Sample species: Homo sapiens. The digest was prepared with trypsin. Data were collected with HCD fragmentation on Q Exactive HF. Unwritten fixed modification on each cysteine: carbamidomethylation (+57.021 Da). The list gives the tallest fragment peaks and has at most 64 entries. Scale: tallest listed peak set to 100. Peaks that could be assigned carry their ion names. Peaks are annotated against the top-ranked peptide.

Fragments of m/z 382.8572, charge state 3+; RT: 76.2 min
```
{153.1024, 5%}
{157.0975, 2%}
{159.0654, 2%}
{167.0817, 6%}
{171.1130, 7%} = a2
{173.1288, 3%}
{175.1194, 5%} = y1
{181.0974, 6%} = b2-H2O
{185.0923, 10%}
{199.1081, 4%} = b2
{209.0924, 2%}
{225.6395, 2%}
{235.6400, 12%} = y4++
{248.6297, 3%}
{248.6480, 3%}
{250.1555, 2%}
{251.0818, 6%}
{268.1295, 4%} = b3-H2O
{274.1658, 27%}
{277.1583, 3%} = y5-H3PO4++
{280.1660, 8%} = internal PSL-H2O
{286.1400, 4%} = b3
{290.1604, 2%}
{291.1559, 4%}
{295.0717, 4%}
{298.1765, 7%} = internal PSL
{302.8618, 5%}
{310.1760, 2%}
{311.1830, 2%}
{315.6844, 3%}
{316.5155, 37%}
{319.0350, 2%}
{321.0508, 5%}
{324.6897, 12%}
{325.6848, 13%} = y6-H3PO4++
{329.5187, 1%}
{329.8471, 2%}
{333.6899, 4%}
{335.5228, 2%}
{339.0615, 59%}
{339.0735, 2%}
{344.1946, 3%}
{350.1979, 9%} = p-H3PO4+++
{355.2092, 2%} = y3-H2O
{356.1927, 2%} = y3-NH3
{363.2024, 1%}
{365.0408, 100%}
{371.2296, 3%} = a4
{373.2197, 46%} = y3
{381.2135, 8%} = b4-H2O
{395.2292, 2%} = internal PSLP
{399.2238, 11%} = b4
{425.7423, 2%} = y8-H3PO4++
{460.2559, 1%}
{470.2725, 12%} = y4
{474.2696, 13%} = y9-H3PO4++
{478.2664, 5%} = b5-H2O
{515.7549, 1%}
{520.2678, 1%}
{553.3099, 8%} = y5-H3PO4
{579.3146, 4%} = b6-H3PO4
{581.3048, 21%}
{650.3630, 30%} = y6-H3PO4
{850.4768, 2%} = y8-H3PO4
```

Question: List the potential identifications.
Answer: TPSLPT(ph)PPTR, probability 99%

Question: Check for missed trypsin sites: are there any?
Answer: Zero missed sites.

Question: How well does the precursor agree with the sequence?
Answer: That is an error of +1.4 ppm, since the calculated m/z is 382.8567.

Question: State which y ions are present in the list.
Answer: y1, y3 and y4.

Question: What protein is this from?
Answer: Microtubule-associated protein tau (MAPT, P10636), residues 529 to 538.